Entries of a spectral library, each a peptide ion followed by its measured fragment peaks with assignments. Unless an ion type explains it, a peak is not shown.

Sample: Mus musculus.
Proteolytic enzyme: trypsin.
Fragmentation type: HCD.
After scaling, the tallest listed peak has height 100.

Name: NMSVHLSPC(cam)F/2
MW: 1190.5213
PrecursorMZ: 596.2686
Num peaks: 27
104.05 20 Imm-M
110.07 39 Imm-H
120.08 93 Imm-F
133.04 16 Imm-C(cam)
166.09 100 y(1)
218.10 34 a(2)
229.06 5 b(2)-NH3
246.09 18 b(2)
306.16 4 SVH-H2O internal
308.11 6 y(2)-H2O
315.11 7 b(3)-H2O
320.17 6 HLS-H2O internal
324.17 19 SVH internal
326.12 25 y(2)
333.12 4 b(3)
338.18 13 HLS internal
414.18 5 b(4)-H2O
423.17 25 y(3)
437.25 14 SVHL internal
510.20 4 y(4)
541.25 4 a(5)
569.25 12 b(5)
665.31 5 b(6)-NH3
682.33 8 b(6)
751.35 7 b(7)-H2O
752.34 6 b(7)-NH3
769.36 12 b(7)
Reliability: high

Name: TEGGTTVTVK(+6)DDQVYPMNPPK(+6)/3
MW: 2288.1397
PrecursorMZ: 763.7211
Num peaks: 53
101.07 9 Imm-Q
102.06 6 Imm-E
135.12 29 y(1)-H2O
136.08 17 Imm-Y
136.11 4 y(1)-NH3
141.07 4 GT-H2O internal
153.13 8 y(1)
159.08 6 GT internal
173.13 7 TV-CO internal
187.07 5 EG internal
195.11 3 PP internal
198.09 4 GGT-H2O internal
201.11 3 PM-CO internal
201.12 8 TV internal
203.10 95 a(2)
213.09 4 b(2)-H2O
216.10 4 GGT internal
229.10 3 PM internal
231.10 50 b(2)
232.18 5 y(2)-H2O
244.09 3 DQ internal
250.19 19 y(2)
270.11 4 b(3)-H2O
284.16 4 TTV-H2O internal
288.12 8 b(3)
302.17 4 TTV internal
317.15 3 a(4)
327.13 4 b(4)-H2O
329.23 6 y(3)-H2O
343.14 11 PMN internal
345.14 4 b(4)
345.19 5 y(6)++
347.24 100 y(3)
426.72 3 y(7)++
428.18 4 b(5)-H2O
444.25 8 y(4)-NH3
450.27 3 TVK(+6)D internal
461.28 13 y(4)
506.21 3 YPMN internal
529.23 3 b(6)-H2O
628.29 4 b(7)-H2O
672.35 6 y(6)-NH3
689.37 52 y(6)
722.37 6 y(12)++
822.43 6 y(14)++
852.44 24 y(7)
871.96 3 y(15)++
922.49 3 y(16)++
951.51 7 y(8)
1030.03 11 y(19)++
1079.56 3 y(9)
1309.62 6 y(11)
1443.74 5 y(12)
Reliability: high

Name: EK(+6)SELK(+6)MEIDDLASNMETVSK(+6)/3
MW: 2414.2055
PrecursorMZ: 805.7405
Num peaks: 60
102.06 4 a(1)
104.05 5 Imm-M
135.12 100 y(1)-H2O
136.11 5 y(1)-NH3
153.13 9 y(1)
157.13 2 LA-CO internal
173.13 2 TV-CO internal
185.13 2 LA internal
201.12 9 TV internal
202.08 5 SN internal
217.08 7 SE internal
222.15 4 y(2)-H2O
229.12 7 ID internal
231.06 4 DD internal
233.10 2 ME-CO internal
240.16 28 y(2)
246.15 47 b(2)-H2O
248.21 6 LK(+6) internal
261.09 14 ME internal
264.16 9 b(2)
330.17 6 SEL internal
333.19 5 b(3)-H2O
339.23 10 y(3)
344.12 2 MET-H2O internal
344.14 9 IDD internal
351.20 4 b(3)
362.14 2 MET internal
374.17 4 MEI internal
440.28 20 y(4)
462.23 4 b(4)-H2O
476.18 2 NMET internal
508.29 4 ELK(+6)M internal
551.31 4 y(5)-H2O
569.32 14 y(5)
575.31 8 b(5)-H2O
593.32 2 b(5)
599.31 4 b(10)-H2O++
608.32 5 b(10)++
656.83 20 b(11)-H2O++
665.83 15 b(11)++
700.36 15 y(6)
709.43 2 b(6)-H2O
713.37 4 b(12)-H2O++
727.44 2 b(6)
814.41 19 y(7)
840.46 2 b(7)-H2O
883.42 5 y(8)-H2O
901.44 58 y(8)
954.46 6 y(9)-H2O
969.51 6 b(8)-H2O
972.47 48 y(9)
987.52 5 b(8)
1076.53 5 y(19)++
1085.55 7 y(10)
1100.60 2 b(9)
1200.59 6 y(11)
1312.65 6 b(11)-H2O
1315.61 7 y(12)
1330.66 6 b(11)
1428.70 2 y(13)
Reliability: high

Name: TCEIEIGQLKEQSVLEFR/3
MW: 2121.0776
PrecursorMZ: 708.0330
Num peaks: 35
101.07 31 Imm-Q
102.06 36 Imm-E
120.08 100 Imm-F
175.12 35 y(1)
177.07 78 a(2)
205.06 87 b(2)
297.15 20 QSV-H2O internal
299.17 44 IGQ internal
315.17 58 QSV internal
316.10 17 b(3)-H2O
322.19 54 y(2)
332.19 13 y(5)++
334.11 85 b(3)
342.20 13 VLE internal
412.26 12 IGQL internal
447.19 17 b(4)
451.23 17 y(3)
564.31 27 y(4)
568.31 20 y(9)++
624.85 16 y(10)++
663.38 15 y(5)
717.39 38 y(12)++
717.89 38 y(12)++ isotope
750.41 30 y(6)
773.93 31 y(13)++
774.44 34 y(13)++ isotope
829.45 20 y(14)-H2O++
838.46 53 y(14)++
878.47 33 y(7)
895.00 14 y(15)++
895.50 18 y(15)++ isotope
959.52 18 y(16)++
1007.52 48 y(8)
1135.61 40 y(9)
1248.69 17 y(10)
Reliability: high

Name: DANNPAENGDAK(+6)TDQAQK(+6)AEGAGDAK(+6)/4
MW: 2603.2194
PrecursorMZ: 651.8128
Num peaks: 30
101.07 11 Imm-Q
135.12 100 y(1)-H2O
136.11 13 y(1)-NH3
153.13 25 y(1)
159.08 75 a(2)
186.09 10 GAG internal
187.07 52 b(2)
206.16 10 y(2)-H2O
224.17 95 y(2)
283.10 11 b(3)-H2O
298.14 18 PAE internal
301.11 23 b(3)
398.13 15 b(4)-NH3
412.18 15 NPAE internal
415.16 17 b(4)
524.28 24 y(6)
536.29 10 y(16)+++
593.32 12 y(12)++
635.30 10 y(7)-H2O
674.67 13 y(20)+++
701.35 22 y(14)++
724.36 40 y(8)
730.70 81 y(22)+++
803.93 20 y(16)++
858.47 14 y(9)
889.95 18 y(18)++
946.97 16 y(19)++
947.48 23 y(19)++ isotope
1011.50 18 y(20)++
1047.02 15 y(21)++
Reliability: high